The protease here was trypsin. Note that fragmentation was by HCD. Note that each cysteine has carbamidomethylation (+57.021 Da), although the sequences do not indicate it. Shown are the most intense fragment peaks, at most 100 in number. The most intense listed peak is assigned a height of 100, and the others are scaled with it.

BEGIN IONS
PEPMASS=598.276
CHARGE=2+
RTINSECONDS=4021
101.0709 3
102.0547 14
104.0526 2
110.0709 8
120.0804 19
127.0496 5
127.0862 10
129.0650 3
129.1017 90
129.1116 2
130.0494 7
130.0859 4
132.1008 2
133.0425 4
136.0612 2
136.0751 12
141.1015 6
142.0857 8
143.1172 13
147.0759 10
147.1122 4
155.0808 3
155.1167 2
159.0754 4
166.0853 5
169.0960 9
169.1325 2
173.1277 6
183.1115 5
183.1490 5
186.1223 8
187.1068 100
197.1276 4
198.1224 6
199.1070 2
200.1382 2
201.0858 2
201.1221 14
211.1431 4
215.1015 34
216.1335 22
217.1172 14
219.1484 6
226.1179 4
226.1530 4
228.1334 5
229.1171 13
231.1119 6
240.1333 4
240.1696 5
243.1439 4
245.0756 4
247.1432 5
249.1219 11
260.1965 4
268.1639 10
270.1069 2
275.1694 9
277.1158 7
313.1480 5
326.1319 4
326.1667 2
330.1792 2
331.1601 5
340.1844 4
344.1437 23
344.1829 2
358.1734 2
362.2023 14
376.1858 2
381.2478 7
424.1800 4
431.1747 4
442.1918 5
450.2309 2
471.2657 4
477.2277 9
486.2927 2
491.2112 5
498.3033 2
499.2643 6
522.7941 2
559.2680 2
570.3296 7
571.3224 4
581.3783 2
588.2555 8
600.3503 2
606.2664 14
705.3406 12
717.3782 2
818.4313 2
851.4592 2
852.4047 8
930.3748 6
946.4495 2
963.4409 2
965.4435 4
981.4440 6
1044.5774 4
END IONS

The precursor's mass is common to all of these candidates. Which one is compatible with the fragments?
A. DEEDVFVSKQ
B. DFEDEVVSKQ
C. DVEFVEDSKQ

Select C (DVEFVEDSKQ).

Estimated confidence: confident
Interpreted peaks:
imm(Q) 101.07
imm(E) 102.05
imm(F) 120.08
y1-H2O 129.07
y1-NH3 130.05
y1 147.08
a2 187.11
b2 215.10
y2 275.17
int DSK-H2O 313.15
b3-H2O 326.13
int DSK 331.16
b3 344.14
int VEF-H2O 358.17
y3 362.20
int VEF 376.19
int VEDS 431.17
y4 477.23
b4 491.21
y5-H2O 588.26
y5 606.27
y6 705.34
y7 852.40
y8-H2O 963.44
y8 981.44